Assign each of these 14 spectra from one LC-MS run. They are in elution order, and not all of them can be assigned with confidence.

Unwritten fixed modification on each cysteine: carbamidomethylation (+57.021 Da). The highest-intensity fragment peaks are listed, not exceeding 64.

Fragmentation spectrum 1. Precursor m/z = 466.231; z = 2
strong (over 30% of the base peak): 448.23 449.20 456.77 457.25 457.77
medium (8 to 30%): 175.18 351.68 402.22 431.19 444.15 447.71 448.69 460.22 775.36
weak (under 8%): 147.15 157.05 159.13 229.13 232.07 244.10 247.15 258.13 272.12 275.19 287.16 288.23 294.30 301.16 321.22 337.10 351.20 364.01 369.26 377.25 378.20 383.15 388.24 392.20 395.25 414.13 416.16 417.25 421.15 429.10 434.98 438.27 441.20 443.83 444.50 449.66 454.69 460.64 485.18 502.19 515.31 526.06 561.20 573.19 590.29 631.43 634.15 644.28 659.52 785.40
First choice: ASAAEAAQGR
P(correct): 0.65
Other contenders: nothing close
Peak identities: 175.18 -> y1, 232.07 -> y2, 431.19 -> y4, 502.19 -> y5, 631.43 -> y6, 351.68 -> y7++, 159.13 -> b2, 301.16 -> b4, 157.05 -> y1-H2O, 414.13 -> y4-NH3, 485.18 -> y5-NH3, 402.22 -> a5, 457.25 -> prec-H2O++

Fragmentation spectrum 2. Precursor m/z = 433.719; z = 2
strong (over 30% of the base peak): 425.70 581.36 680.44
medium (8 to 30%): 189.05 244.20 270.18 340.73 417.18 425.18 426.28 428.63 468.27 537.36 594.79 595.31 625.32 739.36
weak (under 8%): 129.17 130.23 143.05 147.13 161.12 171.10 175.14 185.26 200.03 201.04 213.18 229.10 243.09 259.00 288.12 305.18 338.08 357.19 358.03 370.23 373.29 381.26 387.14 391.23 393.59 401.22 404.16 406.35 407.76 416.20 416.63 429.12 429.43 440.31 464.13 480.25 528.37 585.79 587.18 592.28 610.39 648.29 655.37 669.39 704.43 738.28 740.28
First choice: unidentified

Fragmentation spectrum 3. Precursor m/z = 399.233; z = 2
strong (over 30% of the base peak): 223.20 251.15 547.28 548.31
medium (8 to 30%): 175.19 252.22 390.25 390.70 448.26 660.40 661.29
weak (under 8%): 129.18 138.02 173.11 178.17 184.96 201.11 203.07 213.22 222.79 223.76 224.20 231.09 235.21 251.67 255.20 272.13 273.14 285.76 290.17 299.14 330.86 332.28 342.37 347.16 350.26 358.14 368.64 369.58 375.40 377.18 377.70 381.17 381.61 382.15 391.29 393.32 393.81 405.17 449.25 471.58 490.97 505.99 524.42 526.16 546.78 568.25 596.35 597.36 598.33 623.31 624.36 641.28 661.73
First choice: HIVSSVR
P(correct): 0.60
Other contenders: nothing close
Peak identities: 175.19 -> y1, 448.26 -> y4, 547.28 -> y5, 660.40 -> y6, 251.15 -> b2, 350.26 -> b3, 623.31 -> b6, 332.28 -> b3-H2O, 223.20 -> a2, 390.25 -> prec-H2O++, 449.25 -> y4 iso1, 548.31 -> y5 iso1, 661.29 -> y6 iso1

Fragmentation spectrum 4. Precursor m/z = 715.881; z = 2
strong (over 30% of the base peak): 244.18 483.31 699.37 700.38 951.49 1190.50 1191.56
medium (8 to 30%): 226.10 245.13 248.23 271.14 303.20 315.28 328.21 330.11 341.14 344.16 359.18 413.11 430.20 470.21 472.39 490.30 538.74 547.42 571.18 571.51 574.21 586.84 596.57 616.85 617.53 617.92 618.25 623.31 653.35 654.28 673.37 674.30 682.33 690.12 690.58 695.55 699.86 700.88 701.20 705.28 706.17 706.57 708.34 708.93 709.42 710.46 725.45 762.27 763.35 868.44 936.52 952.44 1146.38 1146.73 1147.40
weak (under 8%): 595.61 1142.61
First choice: no confident match

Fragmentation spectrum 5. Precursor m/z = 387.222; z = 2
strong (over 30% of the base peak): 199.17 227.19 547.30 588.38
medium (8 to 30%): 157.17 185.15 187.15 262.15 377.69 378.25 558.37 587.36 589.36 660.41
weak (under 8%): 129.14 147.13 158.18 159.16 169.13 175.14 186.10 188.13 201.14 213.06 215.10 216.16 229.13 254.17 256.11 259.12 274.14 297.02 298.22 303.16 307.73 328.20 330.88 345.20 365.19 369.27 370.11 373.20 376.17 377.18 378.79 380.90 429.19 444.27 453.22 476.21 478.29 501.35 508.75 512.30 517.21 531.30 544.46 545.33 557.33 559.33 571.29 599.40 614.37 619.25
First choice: ILAVDDK
P(correct): 0.90
Other contenders: nothing close
PTMs: none
Bonds covered: 6 of 6
Protein: Uncharacterized protein (AB1Y20_009519, A0AB34K4G8)
Order taken from the database: none
Peak identities: 147.13 -> y1, 262.15 -> y2, 377.18 -> y3, 476.21 -> y4, 547.30 -> y5, 660.41 -> y6, 227.19 -> b2, 298.22 -> b3, 512.30 -> b5, 199.17 -> a2, 369.27 -> a4, 599.40 -> a6, 378.25 -> prec-H2O++

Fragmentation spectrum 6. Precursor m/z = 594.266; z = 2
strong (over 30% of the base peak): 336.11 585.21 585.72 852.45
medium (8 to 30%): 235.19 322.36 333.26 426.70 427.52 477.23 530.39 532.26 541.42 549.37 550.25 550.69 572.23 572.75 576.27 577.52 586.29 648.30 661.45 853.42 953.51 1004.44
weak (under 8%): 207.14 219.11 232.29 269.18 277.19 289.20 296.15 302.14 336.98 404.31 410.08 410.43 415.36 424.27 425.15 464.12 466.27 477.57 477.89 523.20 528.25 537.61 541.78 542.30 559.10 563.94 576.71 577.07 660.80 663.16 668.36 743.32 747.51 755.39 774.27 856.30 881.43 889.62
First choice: AYTPSTYDNR
P(correct): 0.95
Other contenders: nothing close
PTMs: none
Bonds covered: 6 of 9
Order taken from the database: A1-Y2, T6-Y7, N9-R10
Peak identities: 289.20 -> y2, 404.31 -> y3, 668.36 -> y5, 755.39 -> y6, 852.45 -> y7, 426.70 -> y7++, 953.51 -> y8, 477.23 -> y8++, 235.19 -> b2, 336.11 -> b3, 549.37 -> y4-H2O, 415.36 -> b4-H2O, 881.43 -> b8-H2O, 207.14 -> a2, 585.21 -> prec-H2O++, 853.42 -> y7 iso1

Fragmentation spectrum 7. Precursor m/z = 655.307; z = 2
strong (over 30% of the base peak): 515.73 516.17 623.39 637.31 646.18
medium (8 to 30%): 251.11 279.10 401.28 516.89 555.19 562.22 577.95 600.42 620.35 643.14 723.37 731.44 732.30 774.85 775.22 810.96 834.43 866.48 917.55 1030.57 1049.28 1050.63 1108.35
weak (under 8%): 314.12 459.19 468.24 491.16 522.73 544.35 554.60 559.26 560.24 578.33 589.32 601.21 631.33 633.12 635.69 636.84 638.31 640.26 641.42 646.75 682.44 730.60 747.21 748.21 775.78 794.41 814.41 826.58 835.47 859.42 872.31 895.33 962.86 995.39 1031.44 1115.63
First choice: none found

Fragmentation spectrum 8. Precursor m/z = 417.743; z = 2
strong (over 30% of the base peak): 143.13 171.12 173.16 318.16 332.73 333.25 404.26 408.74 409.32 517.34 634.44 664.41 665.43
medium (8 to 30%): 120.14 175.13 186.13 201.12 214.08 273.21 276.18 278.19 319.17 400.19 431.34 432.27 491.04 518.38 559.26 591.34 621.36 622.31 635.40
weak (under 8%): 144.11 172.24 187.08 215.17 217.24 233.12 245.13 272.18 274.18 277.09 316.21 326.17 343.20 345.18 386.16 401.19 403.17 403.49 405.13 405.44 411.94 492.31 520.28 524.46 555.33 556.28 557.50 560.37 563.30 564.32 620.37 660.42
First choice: GLFIQTR
P(correct): 0.80
Other contenders: nothing close
Peak identities: 175.13 -> y1, 276.18 -> y2, 404.26 -> y3, 517.34 -> y4, 664.41 -> y5, 332.73 -> y5++, 171.12 -> b2, 318.16 -> b3, 431.34 -> b4, 559.26 -> b5, 660.42 -> b6, 143.13 -> a2, 408.74 -> prec-H2O++, 120.14 -> F immonium, 405.13 -> y3 iso1, 432.27 -> b4 iso1, 518.38 -> y4 iso1, 560.37 -> b5 iso1, 665.43 -> y5 iso1

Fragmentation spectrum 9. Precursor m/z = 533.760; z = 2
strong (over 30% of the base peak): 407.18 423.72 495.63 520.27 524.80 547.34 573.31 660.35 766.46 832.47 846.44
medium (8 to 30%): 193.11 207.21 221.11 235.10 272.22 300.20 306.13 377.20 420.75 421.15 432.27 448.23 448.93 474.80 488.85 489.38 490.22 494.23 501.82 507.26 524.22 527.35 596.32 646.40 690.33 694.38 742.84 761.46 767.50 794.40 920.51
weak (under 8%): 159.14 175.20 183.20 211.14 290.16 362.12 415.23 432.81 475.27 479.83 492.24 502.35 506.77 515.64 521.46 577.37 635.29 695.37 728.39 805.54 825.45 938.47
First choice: no peptide assigned

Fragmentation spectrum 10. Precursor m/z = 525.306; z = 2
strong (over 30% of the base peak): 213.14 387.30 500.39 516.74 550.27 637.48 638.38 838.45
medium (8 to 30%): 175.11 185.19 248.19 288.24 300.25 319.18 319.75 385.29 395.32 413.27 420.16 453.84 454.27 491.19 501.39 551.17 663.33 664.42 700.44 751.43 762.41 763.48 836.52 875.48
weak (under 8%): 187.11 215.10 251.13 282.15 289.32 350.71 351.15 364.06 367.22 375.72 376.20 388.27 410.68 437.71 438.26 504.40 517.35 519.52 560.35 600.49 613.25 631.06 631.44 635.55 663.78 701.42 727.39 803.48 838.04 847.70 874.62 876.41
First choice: TERLLVYR
P(correct): 0.45
Other contenders: nothing close
Peak identities: 175.11 -> y1, 550.27 -> y4, 663.33 -> y5, 387.30 -> b3, 500.39 -> b4, 613.25 -> b5, 875.48 -> b7, 420.16 -> y3-NH3, 213.14 -> b2-H2O, 388.27 -> b3 iso1, 501.39 -> b4 iso1, 551.17 -> y4 iso1, 876.41 -> b7 iso1

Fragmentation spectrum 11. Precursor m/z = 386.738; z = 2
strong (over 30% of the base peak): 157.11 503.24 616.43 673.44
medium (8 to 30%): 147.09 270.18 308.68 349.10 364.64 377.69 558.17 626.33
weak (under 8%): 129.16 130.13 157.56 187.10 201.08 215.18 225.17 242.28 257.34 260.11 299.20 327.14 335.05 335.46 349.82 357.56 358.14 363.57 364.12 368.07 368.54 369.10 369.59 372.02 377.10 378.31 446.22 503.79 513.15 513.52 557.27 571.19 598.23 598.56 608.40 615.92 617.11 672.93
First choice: VGLGWLK
P(correct): 0.95
Other contenders: nothing close
PTMs: none
Bonds covered: 6 of 6
Protein: Uncharacterized protein (AB1Y20_001099, A0AB34KAA6)
Order taken from the database: none
Peak identities: 147.09 -> y1, 260.11 -> y2, 446.22 -> y3, 503.24 -> y4, 616.43 -> y5, 308.68 -> y5++, 673.44 -> y6, 157.11 -> b2, 270.18 -> b3, 327.14 -> b4, 513.15 -> b5, 626.33 -> b6, 377.69 -> prec-H2O++

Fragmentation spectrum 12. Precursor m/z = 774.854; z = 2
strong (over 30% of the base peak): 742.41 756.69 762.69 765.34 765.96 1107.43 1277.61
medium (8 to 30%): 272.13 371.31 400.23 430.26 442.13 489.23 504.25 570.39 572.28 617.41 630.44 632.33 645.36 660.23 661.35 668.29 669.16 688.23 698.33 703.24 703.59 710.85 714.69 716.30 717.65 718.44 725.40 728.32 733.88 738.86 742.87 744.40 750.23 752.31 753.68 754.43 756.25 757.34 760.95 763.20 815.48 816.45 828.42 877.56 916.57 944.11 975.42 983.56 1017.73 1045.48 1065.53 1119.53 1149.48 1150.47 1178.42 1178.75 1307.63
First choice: ADALADDMEIDLEK
P(correct): 0.75
Other contenders: nothing close
Peak identities: 504.25 -> y4, 617.41 -> y5, 877.56 -> y7, 1107.43 -> y9, 1178.42 -> y10, 442.13 -> b5, 1045.48 -> b10, 728.32 -> y6-H2O, 975.42 -> y8-NH3, 371.31 -> b4 or y3-H2O, 765.96 -> prec-H2O++

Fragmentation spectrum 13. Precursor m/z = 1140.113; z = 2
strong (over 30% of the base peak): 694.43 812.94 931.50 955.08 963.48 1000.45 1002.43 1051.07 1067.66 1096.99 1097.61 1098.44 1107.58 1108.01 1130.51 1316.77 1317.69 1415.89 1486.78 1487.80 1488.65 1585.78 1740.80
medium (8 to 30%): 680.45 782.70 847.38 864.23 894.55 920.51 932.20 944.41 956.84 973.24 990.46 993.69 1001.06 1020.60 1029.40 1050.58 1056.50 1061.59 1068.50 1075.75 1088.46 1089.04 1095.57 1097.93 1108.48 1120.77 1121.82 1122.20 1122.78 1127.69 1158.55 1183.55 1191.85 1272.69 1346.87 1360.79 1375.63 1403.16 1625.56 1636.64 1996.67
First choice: AVEAPAPEVVPVGGAAAVPSYLSK
P(correct): 0.90
Other contenders: nothing close
PTMs: none
Bonds covered: 8 of 23
Protein: Arf-GAP domain-containing protein (AB1Y20_011193, A0AB34IL59)
Order taken from the database: A1-E3, P5-A6, P7-V9, P11-V12, G13-A17, P19-K24
Peak identities: 694.43 -> y6, 1120.77 -> y12, 1316.77 -> y14, 1415.89 -> y15, 1740.80 -> y18, 955.08 -> y20++, 990.46 -> y21++, 963.48 -> b10, 1486.78 -> b17, 1585.78 -> b18, 847.38 -> y8-NH3 or b9-NH3, 864.23 -> b9 or y8, 1317.69 -> y14 iso1, 1487.80 -> b17 iso1

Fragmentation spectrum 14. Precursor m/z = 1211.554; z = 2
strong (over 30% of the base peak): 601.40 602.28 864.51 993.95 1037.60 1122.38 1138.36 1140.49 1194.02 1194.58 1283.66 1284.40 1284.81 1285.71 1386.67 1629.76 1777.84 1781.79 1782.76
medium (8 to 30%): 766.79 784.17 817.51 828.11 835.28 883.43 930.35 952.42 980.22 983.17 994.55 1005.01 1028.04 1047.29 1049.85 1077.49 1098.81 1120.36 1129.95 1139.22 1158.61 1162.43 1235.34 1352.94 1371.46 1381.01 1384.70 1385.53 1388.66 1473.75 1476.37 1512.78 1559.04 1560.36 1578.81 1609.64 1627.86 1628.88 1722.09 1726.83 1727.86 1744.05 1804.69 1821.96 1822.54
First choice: not identified

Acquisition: Sample source (organism): Prymnesium parvum. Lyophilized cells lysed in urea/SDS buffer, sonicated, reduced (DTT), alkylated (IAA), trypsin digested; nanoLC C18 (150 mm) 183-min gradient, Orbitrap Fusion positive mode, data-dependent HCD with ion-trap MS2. The sample: strain: 12B1; material: lyophilized cell pellet; extract: tryptic peptides (urea/SDS lysate). Protein digestion was performed with trypsin. Fragment spectra were generated by CID and measured on Orbitrap Fusion. Fragment masses are of low resolution, good to about 0.5 m/z.